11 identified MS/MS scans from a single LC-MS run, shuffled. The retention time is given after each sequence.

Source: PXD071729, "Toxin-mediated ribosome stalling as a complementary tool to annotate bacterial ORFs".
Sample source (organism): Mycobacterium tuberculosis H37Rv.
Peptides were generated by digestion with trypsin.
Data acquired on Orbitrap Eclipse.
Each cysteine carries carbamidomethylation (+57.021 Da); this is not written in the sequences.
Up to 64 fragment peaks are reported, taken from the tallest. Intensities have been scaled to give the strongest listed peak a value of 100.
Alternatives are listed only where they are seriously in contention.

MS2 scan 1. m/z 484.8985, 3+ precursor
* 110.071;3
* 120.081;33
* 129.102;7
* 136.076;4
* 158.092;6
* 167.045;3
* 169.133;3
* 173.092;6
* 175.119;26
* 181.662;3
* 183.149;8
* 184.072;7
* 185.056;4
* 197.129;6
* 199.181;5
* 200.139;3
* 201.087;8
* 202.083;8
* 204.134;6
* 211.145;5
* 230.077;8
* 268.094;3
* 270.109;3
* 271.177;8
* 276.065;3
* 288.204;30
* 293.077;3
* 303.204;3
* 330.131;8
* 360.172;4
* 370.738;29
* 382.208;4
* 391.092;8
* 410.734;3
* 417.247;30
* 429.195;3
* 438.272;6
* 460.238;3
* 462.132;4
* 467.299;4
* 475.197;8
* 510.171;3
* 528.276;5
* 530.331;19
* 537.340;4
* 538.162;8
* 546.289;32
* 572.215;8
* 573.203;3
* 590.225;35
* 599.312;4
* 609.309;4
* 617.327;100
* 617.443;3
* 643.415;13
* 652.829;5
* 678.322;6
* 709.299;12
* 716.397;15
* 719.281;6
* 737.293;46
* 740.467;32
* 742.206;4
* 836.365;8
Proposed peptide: KACDDFVAEEIR [99%]
Assignments: 175.119 [y1+], 288.204 [y2+], 417.247 [y3+], 546.289 [y4+], 617.327 [y5+], 716.397 [y6+], 200.139 [b2+], 360.172 [b3+], 475.197 [b4+], 590.225 [b5+], 737.293 [b6+], 836.365 [b7+], 158.092 [y1-NH3+], 271.177 [y2-NH3+], 528.276 [y4-H2O+], 599.312 [y5-H2O+], 572.215 [b5-H2O+], 573.203 [b5-NH3+], 719.281 [b6-H2O+], 709.299 [a6+], 173.092 [int AE-CO], 201.087 [int AE], 276.065 [int CD], 330.131 [int AEE], 391.092 [int CDD], 462.132 [int ACDD], 538.162 [int CDDF], 120.081 [imm(F)]
Likely interfering peptide: NDPLLNVGK [z=2] - 204.134 [y2+], 230.077 [b2+], 303.204 [y3+], 530.331 [y5+], 643.415 [y6+], 740.467 [y7+]
tR = 62.5 min

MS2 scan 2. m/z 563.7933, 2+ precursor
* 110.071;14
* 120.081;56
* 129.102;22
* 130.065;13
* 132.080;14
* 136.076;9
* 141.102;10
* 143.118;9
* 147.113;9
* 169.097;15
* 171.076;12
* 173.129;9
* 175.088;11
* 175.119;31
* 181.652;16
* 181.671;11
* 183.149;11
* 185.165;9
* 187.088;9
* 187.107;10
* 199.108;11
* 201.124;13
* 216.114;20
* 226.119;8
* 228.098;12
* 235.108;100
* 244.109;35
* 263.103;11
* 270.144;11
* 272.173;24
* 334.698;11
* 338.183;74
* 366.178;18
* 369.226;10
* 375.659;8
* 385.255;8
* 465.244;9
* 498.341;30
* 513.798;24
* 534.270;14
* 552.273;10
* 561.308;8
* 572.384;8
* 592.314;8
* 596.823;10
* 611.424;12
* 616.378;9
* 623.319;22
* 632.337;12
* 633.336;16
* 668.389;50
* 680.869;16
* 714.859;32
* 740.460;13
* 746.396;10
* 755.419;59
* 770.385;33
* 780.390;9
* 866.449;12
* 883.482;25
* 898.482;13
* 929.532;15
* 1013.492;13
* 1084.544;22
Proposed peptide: GWQSPWLPR [99%]
Assignments: 175.119 [y1+], 272.173 [y2+], 385.255 [y3+], 668.389 [y5+], 334.698 [y5++], 755.419 [y6+], 883.482 [y7+], 244.109 [b2+], 866.449 [y7-NH3+], 216.114 [a2+]
Likely interfering peptide: DFGSTVADKFGIDYR [z=3] - 263.103 [b2+], 338.183 [y2+], 623.319 [y5+], 770.385 [y6+], 898.482 [y7+], 1084.544 [y9+]
tR = 91.1 min

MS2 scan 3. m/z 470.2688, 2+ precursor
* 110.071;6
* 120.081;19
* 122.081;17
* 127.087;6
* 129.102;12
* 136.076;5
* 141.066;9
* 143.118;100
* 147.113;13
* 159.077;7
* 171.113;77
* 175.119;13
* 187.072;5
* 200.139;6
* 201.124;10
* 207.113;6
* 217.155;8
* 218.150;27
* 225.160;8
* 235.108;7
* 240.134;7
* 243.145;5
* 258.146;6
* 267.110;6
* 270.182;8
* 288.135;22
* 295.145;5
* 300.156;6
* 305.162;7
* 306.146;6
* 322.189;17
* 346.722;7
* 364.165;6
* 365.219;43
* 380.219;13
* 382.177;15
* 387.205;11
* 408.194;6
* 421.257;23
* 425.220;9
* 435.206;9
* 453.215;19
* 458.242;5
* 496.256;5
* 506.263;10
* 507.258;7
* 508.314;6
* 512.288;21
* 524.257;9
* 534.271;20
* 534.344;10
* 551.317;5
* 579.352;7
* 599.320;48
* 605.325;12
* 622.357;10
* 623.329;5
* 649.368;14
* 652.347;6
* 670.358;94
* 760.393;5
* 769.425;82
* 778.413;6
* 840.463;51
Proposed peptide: VAVASFFAK [99%]
Assignments: 147.113 [y1+], 218.150 [y2+], 365.219 [y3+], 512.288 [y4+], 599.320 [y5+], 670.358 [y6+], 769.425 [y7+], 840.463 [y8+], 171.113 [b2+], 270.182 [b3+], 129.102 [y1-H2O+], 200.139 [y2-H2O+], 201.124 [y2-NH3+], 652.347 [y6-H2O+], 143.118 [a2+], 141.066 [int AS-H2O], 159.077 [int AS], 207.113 [int SF-CO], 235.108 [int SF], 240.134 [int VAS-H2O], 258.146 [int VAS], 288.135 [int ASF-H2O], 295.145 [int FF], 306.146 [int ASF], 364.165 [int SFF-H2O], 382.177 [int SFF], 453.215 [int ASFF], 120.081 [imm(F)]
Likely interfering peptide: GPEHLPEDLVFR [z=3] - 175.119 [y1+], 322.189 [y2+], 421.257 [y3+], 534.271 [b5+], 534.344 [y4+], 649.368 [y5+], 778.413 [y6+]
tR = 83.0 min

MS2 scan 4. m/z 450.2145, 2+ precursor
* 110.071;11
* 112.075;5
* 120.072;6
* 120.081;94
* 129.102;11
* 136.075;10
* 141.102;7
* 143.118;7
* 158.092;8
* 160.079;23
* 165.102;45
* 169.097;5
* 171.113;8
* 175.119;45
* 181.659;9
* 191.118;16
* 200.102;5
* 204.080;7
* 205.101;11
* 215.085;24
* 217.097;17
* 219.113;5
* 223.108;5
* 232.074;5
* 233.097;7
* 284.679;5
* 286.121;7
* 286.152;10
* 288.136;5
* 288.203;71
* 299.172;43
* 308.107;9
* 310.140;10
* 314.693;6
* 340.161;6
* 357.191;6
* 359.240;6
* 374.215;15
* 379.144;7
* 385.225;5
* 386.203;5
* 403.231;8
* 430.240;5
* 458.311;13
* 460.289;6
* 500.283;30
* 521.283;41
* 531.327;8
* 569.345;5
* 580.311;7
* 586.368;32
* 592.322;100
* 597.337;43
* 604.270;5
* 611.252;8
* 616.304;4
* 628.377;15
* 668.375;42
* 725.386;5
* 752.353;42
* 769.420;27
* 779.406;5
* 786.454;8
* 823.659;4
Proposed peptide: FCAFAQR [99%]
Assignments: 175.119 [y1+], 374.215 [y3+], 521.283 [y4+], 592.322 [y5+], 752.353 [y6+], 308.107 [b2+], 379.144 [b3+], 158.092 [y1-NH3+], 286.152 [y2-NH3+], 357.191 [y3-NH3+], 120.081 [imm(F)]
Likely interfering peptide: MTAPPDLR [z=2] - 233.097 [b2+], 288.203 [y2+], 403.231 [y3+], 500.283 [y4+], 597.337 [y5+], 668.375 [y6+], 769.420 [y7+]
tR = 49.9 min

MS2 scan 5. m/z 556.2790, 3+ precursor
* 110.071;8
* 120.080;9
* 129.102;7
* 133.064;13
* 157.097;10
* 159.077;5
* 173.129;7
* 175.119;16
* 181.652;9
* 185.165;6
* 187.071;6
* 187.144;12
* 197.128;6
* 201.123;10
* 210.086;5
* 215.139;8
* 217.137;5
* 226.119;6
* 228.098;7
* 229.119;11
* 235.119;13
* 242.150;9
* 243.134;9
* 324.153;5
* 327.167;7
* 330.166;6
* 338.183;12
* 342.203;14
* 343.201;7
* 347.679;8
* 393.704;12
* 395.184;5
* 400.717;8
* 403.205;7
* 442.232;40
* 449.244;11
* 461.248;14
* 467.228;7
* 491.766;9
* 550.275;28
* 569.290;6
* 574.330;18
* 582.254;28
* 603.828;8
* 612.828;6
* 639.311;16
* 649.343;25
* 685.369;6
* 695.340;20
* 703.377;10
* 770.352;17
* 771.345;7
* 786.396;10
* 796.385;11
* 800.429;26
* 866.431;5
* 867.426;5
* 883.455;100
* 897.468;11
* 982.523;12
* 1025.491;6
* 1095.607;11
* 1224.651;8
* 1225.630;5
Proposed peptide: MLWHAMPPELNTAR [99%]
Assignments: 175.119 [y1+], 461.248 [y4+], 574.330 [y5+], 703.377 [y6+], 800.429 [y7+], 400.717 [y7++], 897.468 [y8+], 449.244 [y8++], 550.275 [y10++], 639.311 [b5+], 770.352 [b6+], 685.369 [y6-H2O+], 217.137 [a2+], 395.184 [int WHA], 110.071 [imm(H)]
Likely interfering peptide: VGSTVELVPHVFGGNR [z=3] - 157.097 [b2+], 403.205 [y4+], 649.343 [y6+], 883.455 [y8+], 982.523 [y9+], 1095.607 [y10+], 1224.651 [y11+]
tR = 85.3 min

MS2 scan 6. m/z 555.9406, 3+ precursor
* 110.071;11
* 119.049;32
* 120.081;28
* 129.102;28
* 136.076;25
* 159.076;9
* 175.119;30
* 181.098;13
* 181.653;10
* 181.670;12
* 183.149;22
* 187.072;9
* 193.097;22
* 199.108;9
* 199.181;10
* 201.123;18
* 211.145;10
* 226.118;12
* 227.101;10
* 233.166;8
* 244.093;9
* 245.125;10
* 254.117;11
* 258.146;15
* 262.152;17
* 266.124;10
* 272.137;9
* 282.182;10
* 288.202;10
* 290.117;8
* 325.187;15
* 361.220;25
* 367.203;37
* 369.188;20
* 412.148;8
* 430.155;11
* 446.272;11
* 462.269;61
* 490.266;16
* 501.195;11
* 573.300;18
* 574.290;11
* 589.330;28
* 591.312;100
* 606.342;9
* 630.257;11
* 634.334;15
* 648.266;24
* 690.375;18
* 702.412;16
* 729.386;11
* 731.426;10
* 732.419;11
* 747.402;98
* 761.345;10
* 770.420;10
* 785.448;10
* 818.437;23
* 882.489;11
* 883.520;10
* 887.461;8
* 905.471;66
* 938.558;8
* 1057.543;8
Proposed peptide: AGEGDAFISAGVETVSR [99%]
Assignments: 175.119 [y1+], 262.152 [y2+], 361.220 [y3+], 462.269 [y4+], 591.312 [y5+], 690.375 [y6+], 747.402 [y7+], 818.437 [y8+], 905.471 [y9+], 430.155 [b5+], 501.195 [b6+], 648.266 [b7+], 761.345 [b8+], 245.125 [y2-NH3+], 573.300 [y5-H2O+], 574.290 [y5-NH3+], 729.386 [y7-H2O+], 887.461 [y9-H2O+], 412.148 [b5-H2O+], 630.257 [b7-H2O+], 159.076 [int SA], 187.072 [int GE], 201.123 [int IS], 244.093 [int GEG], 120.081 [imm(F)]
tR = 83.5 min

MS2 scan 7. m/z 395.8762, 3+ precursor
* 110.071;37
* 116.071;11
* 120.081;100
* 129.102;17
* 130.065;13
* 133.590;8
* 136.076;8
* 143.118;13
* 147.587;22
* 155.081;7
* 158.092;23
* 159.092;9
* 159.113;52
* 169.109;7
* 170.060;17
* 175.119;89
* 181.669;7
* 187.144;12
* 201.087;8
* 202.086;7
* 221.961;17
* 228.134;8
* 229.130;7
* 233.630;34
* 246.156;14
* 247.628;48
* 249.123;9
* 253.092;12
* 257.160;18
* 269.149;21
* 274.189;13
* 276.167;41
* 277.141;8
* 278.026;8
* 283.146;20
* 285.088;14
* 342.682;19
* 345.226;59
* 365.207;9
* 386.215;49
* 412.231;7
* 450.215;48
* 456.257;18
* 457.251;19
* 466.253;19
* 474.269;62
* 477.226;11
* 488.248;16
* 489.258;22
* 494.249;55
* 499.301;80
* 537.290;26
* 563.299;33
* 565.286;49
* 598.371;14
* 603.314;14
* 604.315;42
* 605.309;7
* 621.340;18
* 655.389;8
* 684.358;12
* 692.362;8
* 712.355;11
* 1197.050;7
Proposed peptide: HRAEAFEAVR [99%]
Assignments: 175.119 [y1+], 274.189 [y2+], 345.226 [y3+], 474.269 [y4+], 621.340 [y5+], 147.587 [b2++], 365.207 [b3+], 494.249 [b4+], 247.628 [b4++], 565.286 [b5+], 283.146 [b5++], 712.355 [b6+], 158.092 [y1-NH3+], 257.160 [y2-NH3+], 456.257 [y4-H2O+], 604.315 [y5-NH3+], 277.141 [b2-NH3+], 477.226 [b4-NH3+], 466.253 [a4+], 537.290 [a5+], 684.358 [a6+], 201.087 [int AE], 110.071 [imm(H)], 120.081 [imm(F)]
tR = 33.7 min

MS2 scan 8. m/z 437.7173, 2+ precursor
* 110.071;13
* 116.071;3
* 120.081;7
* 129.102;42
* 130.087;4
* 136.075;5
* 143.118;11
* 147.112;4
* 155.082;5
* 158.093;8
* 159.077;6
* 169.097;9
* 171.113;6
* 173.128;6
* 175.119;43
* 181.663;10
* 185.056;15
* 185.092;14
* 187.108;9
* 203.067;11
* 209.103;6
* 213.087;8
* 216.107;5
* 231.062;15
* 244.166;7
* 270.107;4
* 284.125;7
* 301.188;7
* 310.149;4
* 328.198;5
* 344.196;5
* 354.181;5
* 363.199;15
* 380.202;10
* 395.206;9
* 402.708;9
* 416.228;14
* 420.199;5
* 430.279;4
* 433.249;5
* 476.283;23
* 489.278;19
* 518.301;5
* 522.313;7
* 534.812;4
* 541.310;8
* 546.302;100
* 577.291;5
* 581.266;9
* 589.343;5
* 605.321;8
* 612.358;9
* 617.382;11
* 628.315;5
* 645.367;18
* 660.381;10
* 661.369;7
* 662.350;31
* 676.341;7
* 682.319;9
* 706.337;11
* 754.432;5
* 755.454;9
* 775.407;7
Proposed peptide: DPGELSTR [99%]
Assignments: 175.119 [y1+], 363.199 [y3+], 476.283 [y4+], 605.321 [y5+], 662.350 [y6+], 380.202 [y7++], 213.087 [b2+], 270.107 [b3+], 158.093 [y1-NH3+], 581.266 [b6-H2O+], 185.092 [a2+], 284.125 [int PGE]
tR = 29.5 min

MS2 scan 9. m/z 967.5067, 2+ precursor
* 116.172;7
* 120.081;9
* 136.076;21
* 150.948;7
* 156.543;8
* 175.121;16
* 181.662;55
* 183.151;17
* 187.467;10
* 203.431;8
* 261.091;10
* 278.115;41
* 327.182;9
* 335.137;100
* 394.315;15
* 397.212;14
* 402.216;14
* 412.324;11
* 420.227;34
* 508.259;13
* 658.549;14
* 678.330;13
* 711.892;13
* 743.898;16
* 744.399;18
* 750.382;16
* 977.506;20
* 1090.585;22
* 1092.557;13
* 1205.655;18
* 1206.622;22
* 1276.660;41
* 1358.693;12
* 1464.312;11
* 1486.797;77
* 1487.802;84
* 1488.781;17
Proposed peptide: YNGLPLADLNLLETMTR [99%]
Assignments: 175.121 [y1+], 508.259 [y4+], 750.382 [y6+], 977.506 [y8+], 1090.585 [y9+], 1276.660 [y11+], 1486.797 [y13+], 743.898 [y13++], 278.115 [b2+], 335.137 [b3+], 261.091 [b2-NH3+], 397.212 [int PLAD], 136.076 [imm(Y)], 744.399 [y13++ 13C], 1487.802 [y13+ 13C]
tR = 116.5 min

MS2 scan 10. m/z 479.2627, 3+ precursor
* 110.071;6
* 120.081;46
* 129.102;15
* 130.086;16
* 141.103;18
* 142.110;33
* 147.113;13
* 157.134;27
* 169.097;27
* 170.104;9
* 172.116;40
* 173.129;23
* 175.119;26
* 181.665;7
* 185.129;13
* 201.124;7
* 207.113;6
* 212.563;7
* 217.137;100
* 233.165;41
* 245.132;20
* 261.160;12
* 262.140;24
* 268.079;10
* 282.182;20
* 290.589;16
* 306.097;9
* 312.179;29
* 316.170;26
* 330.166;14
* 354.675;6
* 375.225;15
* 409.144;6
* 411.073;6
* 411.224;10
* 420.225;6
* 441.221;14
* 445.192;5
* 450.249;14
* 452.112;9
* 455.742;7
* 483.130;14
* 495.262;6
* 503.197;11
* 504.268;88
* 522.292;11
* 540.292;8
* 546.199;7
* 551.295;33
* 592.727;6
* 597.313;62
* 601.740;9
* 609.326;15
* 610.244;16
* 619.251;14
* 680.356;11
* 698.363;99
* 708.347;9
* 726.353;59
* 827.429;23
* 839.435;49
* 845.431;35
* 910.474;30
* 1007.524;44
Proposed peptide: MIALPALEGVEHR [99%]
Assignments: 175.119 [y1+], 312.179 [y2+], 441.221 [y3+], 540.292 [y4+], 597.313 [y5+], 726.353 [y6+], 839.435 [y7+], 420.225 [y7++], 910.474 [y8+], 455.742 [y8++], 1007.524 [y9+], 504.268 [y9++], 245.132 [b2+], 316.170 [b3+], 708.347 [y6-H2O+], 354.675 [y6-H2O++], 495.262 [y9-H2O++], 217.137 [a2+], 141.103 [int PA-CO], 157.134 [int IA-CO], 169.097 [int PA], 185.129 [int IA], 282.182 [int ALP], 411.224 [int PALE], 110.071 [imm(H)]
Likely interfering peptide: IFFTGAFR [z=2] - 261.160 [b2+], 450.249 [y4+], 551.295 [y5+], 698.363 [y6+], 845.431 [y7+]
tR = 91.0 min

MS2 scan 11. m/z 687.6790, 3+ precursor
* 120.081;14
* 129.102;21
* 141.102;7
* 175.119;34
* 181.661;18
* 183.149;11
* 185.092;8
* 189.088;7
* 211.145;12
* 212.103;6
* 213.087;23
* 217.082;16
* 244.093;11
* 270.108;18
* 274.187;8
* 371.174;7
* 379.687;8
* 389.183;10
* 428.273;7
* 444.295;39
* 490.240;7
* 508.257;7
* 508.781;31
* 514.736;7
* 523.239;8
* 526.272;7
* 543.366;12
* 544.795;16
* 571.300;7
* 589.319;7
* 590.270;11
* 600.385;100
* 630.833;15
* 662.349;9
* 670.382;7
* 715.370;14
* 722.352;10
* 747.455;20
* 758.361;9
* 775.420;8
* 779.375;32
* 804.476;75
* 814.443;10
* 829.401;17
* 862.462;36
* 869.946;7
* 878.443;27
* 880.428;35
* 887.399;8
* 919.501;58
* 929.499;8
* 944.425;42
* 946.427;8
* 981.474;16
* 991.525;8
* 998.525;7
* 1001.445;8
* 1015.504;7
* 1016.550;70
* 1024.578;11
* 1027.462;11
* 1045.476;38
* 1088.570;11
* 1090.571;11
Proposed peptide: ASM(+15.99)QRPAADTPDGFGVAVVR [99%]
Assignments: 175.119 [y1+], 274.187 [y2+], 444.295 [y4+], 543.366 [y5+], 600.385 [y6+], 747.455 [y7+], 804.476 [y8+], 919.501 [y9+], 1016.550 [y10+], 508.781 [y10++], 814.443 [y16++], 590.270 [b5+], 758.361 [b7+], 379.687 [b7++], 829.401 [b8+], 944.425 [b9+], 1045.476 [b10+], 523.239 [b10++], 869.946 [y17-NH3++], 526.272 [b5-CH4SO+], 371.174 [b7-NH3++], 880.428 [b9-CH4SO+], 981.474 [b10-CH4SO+], 1027.462 [b10-H2O+], 514.736 [b10-NH3++], 185.092 [int PD-CO], 189.088 [int DT-CO], 213.087 [int PD], 217.082 [int DT], 270.108 [int PDG], 120.081 [imm(F)]
tR = 69.5 min